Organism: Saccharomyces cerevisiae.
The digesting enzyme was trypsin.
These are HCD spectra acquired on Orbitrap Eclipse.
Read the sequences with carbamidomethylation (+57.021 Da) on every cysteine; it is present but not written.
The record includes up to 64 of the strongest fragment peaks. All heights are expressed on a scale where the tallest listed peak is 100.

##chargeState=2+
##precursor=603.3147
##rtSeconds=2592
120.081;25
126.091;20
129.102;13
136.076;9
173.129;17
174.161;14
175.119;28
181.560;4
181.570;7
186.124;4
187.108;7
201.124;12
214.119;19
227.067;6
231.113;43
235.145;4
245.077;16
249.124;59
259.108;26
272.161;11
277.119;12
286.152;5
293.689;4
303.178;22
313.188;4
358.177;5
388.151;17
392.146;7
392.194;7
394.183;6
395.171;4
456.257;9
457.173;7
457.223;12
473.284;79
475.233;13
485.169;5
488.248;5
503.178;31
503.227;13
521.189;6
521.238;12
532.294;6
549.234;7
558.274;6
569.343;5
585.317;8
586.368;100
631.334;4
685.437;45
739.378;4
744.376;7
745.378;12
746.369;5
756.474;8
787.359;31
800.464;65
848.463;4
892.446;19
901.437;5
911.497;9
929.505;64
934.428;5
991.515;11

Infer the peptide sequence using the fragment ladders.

At charge 2+, a precursor m/z of 603.3147 gives a neutral mass of 1204.615 Da.

y ions, from the C-terminus, starting at water plus a proton (19.018):
y1 175.119: +156.101 = R
y2 303.178: +128.059 = Q
y 473.284: +170.106 = possibly A + V, or G + L/I (order not shown)
y 586.368: +113.084 = L/I
y 685.437: +99.069 = V
y 800.464: +115.027 = D
y 929.505: +129.041 = E
Remaining mass between the last y ion and MH+: 276.12 = possibly E + F (order not shown)

From the N-terminus, the b series, with one proton (1.007) as its origin:
b2 277.119: +276.112 = possibly E + F (order not shown)
b4 521.189: +244.070 = possibly D + E, or M(+15.99) + P (order not shown)

So far the sequence reads [276.112]EDVL[170.106]QR, with masses in place of the unread parts. I and L are not distinguished.

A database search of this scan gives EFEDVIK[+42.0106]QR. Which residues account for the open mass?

EF weighs 276.111, for the gap of 276.112.
K[+42.0106] weighs 170.106, for the gap of 170.106.
Peptide mass: 1204.609 Da (calculated).

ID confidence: confident
Peak identities: y1 (175.119) | y2 (303.178) | y3 (473.284) | y4 (586.368) | y4 2+ (293.689) | y5 (685.437) | y6 (800.464) | y7 (929.505) | b2 (277.119) | b4 (521.189) | y2-NH3 (286.152) | y3-NH3 (456.257) | y4-NH3 (569.343) | y7-H2O (911.497) | b2-H2O (259.108) | b3-H2O (388.151) | b4-H2O (503.178) | a2 (249.124) | int(ED-H2O) (227.067) | int(ED) (245.077) | int(FED) (392.146) | imm F (120.081) | imm K(ac)-NH3 (126.091)
Probable co-eluting peptide: TGLFPSDTPDR/2 at m/z 603.30, with b3 (272.161) | y4 (488.248) | y7 (787.359) | y8 (934.428)